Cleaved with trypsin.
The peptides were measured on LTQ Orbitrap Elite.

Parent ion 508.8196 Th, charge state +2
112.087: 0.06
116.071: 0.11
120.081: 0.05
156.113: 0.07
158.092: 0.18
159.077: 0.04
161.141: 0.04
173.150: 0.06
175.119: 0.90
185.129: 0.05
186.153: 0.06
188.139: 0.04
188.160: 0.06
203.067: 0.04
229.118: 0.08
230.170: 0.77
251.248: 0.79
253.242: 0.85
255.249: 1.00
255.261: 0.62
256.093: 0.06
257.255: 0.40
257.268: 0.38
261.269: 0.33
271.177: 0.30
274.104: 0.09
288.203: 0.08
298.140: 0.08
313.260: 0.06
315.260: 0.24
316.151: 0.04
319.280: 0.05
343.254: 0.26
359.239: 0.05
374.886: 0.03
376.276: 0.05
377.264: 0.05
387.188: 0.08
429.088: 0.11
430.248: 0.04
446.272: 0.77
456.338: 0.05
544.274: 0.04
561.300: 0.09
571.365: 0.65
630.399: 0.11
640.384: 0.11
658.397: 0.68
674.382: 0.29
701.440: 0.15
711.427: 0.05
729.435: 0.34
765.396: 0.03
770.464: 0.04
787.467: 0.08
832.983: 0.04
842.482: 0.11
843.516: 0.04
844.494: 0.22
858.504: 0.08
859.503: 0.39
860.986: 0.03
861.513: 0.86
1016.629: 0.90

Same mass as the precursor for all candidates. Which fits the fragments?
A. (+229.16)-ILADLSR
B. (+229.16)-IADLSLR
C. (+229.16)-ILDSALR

Answer: C
The b and y ion matches total 5 for A, 5 for B and 11 for C.

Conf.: 95%
Annotation:
  175.119 y1
  288.203 y2
  359.239 y3
  446.272 y4
  561.300 y5
  674.382 y6
  343.254 b1
  456.338 b2
  571.365 b3
  658.397 b4
  729.435 b5
  158.092 y1-NH3
  271.177 y2-NH3
  544.274 y5-NH3
  640.384 b4-H2O
  711.427 b5-H2O
  315.260 a1
  630.399 a4
  701.440 a5
  1016.629 precursor
  256.093 int DSA-H2O
  274.104 int DSA
  298.140 int LDS-H2O
  316.151 int LDS
  387.188 int LDSA
  112.087 imm R-NH3
  230.170 intact tag